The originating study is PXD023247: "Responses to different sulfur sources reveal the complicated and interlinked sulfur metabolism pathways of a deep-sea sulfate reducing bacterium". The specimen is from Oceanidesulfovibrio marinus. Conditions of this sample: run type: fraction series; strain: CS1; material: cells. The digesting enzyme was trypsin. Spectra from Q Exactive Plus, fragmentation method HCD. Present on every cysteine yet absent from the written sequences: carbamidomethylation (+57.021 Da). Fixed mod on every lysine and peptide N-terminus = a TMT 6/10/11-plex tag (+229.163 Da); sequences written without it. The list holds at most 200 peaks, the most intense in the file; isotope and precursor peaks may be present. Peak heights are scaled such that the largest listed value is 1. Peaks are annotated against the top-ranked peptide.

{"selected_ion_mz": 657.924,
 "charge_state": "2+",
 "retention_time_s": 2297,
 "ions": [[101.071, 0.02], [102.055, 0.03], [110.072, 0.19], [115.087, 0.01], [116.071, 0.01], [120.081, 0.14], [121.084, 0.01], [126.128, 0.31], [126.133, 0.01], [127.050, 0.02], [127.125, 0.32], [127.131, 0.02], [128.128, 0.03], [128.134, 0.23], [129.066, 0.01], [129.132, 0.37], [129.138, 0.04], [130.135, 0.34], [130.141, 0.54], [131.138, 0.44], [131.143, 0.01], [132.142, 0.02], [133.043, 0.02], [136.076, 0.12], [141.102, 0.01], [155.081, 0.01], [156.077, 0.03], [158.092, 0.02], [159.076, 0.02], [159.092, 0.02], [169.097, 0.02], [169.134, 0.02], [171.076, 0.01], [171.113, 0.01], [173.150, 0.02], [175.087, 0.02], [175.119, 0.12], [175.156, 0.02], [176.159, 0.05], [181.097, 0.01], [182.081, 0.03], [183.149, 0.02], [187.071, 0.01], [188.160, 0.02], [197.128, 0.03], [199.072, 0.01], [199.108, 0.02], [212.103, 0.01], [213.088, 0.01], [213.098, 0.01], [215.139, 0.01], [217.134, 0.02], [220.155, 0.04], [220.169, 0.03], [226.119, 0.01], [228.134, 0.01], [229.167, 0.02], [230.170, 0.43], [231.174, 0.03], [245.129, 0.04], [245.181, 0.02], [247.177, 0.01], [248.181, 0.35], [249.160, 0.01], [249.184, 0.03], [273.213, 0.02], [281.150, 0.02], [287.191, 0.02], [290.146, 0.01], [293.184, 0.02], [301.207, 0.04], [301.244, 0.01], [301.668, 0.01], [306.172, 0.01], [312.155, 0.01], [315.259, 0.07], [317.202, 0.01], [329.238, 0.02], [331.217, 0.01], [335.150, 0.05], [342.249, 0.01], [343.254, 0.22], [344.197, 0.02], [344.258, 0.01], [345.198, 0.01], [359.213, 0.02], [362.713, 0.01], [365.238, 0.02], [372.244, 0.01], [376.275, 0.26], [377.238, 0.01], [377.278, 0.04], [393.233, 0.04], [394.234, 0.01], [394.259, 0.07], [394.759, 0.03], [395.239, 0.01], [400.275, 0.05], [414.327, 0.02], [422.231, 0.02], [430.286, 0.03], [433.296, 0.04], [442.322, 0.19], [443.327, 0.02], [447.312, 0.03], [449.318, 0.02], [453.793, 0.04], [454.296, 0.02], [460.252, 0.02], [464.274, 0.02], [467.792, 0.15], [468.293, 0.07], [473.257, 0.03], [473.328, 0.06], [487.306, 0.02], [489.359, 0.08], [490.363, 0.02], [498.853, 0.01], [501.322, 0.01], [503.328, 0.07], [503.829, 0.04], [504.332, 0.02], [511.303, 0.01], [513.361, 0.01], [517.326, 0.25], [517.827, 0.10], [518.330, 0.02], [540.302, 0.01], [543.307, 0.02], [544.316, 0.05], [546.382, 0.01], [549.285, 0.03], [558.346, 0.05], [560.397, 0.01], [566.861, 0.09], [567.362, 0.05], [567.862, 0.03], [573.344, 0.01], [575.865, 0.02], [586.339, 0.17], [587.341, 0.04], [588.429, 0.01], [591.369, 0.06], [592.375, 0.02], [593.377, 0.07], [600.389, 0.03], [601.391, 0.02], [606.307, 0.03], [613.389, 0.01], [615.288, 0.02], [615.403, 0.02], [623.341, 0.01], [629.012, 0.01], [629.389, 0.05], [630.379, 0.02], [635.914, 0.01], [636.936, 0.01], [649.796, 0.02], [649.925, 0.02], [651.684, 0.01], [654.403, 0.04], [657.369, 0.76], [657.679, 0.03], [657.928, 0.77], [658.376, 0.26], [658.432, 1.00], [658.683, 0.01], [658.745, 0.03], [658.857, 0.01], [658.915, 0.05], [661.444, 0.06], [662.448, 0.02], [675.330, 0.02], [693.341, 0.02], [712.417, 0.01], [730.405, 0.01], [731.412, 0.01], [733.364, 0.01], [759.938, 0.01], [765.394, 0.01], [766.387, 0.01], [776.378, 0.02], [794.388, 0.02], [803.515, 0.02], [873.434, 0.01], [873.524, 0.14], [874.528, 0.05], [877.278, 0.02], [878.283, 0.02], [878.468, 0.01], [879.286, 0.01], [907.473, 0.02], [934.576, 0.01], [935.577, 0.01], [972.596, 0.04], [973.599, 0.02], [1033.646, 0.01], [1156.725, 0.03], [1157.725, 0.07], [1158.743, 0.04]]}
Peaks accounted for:
126.128,reporter ion
126.133,reporter ion
127.125,reporter ion
127.131,reporter ion
128.128,reporter ion
128.134,reporter ion
129.132,reporter ion
129.138,reporter ion
130.135,reporter ion
130.141,reporter ion
131.138,reporter ion
131.143,reporter ion
132.142,reporter ion+i
230.170,tag ion
231.174,tag ion+i
312.155,internal VPD
315.259,a1
343.254,b1
344.258,b1+i
376.275,y1
377.278,y1+i
414.327,a2
442.322,b2
443.327,b2+i
489.359,y2
490.363,y2+i
654.403,b4
657.928,precursor²⁺
658.432,precursor²⁺+i
661.444,y4
662.448,y4+i
873.524,y6
874.528,y6+i
972.596,y7
973.599,y7+i
Proposed sequence: IVPDATLK - probable
Calculated monoisotopic mass: 1313.8324 Da
Intensity explained: 50%
Backbone bonds with an ion: 5 of 7
Precursor neutral mass: 1313.833 Da